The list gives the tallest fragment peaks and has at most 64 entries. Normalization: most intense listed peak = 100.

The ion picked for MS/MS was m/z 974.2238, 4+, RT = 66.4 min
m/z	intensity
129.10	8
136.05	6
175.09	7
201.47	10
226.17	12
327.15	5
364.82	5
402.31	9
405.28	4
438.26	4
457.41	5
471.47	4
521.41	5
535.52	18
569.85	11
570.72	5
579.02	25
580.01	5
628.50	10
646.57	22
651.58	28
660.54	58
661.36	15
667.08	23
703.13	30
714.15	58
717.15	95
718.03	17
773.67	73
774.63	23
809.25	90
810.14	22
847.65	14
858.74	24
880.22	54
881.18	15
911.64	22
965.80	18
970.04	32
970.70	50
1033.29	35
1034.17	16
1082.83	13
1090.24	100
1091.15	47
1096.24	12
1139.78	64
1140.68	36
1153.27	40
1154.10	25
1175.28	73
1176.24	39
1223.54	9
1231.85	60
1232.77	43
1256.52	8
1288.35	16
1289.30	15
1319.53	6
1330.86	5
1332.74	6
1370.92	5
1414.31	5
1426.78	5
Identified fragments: 136.05: Y immonium | 175.09: y(1) | 364.82: y(6)++ | 402.31: y(3) | 438.26: b(4) | 471.47: b(8)++ | 535.52: b(9)++ | 579.02: b(10)++ | 660.54: b(11)++ | 667.08: y(11)++ | 717.15: b(12)++ | 773.67: b(13)++ | 809.25: b(14)++ | 858.74: b(15)++ | 911.64: y(16)++ | 970.04: precursor-H2O++++ | 1033.29: y(18)++ | 1090.24: y(19)++ | 1139.78: y(20)++ | 1153.27: y(30)+++ | 1175.28: y(21)++ | 1231.85: y(22)++ | 1288.35: y(23)++ | 1319.53: b(11) | 1332.74: y(11)
Top candidate: [-17.0265]-QTPQPLRHQSYILAVNDQETGSDTTCWLPNDARR
Probability: 99%
Competing matches: none in contention
Chemical formula: C166H257N51O56S
Calculated mass: 3892.8551 Da
Precursor mass error: +2.8 ppm
Bond coverage: 15 of 33
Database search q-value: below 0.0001
Order not fixed by the main ion series: Q1-Q4, P5-H8, D17-Q18, E19-D23, T24-L28, P29-D31, A32-R33

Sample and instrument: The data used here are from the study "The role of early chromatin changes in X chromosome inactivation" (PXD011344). The sample comes from Mus musculus. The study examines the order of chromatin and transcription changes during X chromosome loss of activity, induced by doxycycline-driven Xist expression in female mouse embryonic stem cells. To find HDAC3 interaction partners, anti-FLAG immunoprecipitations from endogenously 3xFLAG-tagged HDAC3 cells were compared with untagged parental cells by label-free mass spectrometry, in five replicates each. Sample conditions: strain: TX1072 female embryonic stem cell line or derived clone; material: embryonic stem cell nuclear extract; extract: anti-FLAG immunoprecipitation, on-bead digest. Peptides were generated by digestion with trypsin. Mass spectrometer Orbitrap Fusion, fragmentation HCD. Fragment tolerance: 0.5 m/z.